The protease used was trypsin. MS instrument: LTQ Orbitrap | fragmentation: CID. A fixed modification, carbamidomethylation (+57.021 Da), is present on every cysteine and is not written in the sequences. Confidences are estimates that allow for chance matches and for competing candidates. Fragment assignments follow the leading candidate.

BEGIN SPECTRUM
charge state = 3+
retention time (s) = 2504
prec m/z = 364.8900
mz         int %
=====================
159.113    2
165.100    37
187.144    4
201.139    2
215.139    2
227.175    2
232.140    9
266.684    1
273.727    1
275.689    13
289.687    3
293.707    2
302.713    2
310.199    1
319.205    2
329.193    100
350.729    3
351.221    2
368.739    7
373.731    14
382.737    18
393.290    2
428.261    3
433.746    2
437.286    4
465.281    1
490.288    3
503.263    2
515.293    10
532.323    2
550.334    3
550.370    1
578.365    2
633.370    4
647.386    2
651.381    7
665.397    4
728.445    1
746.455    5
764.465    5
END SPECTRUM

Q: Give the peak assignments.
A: 165.100 (y3^2+), 227.175 (b2), 232.140 (y2), 329.193 (y3), 373.731 (b7-H2O^2+), 382.737 (b7^2+), 433.746 (y8^2+), 490.288 (y9^2+), 746.455 (b7-H2O), 764.465 (b7)

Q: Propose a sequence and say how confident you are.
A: LIILHSSPGR, 0.95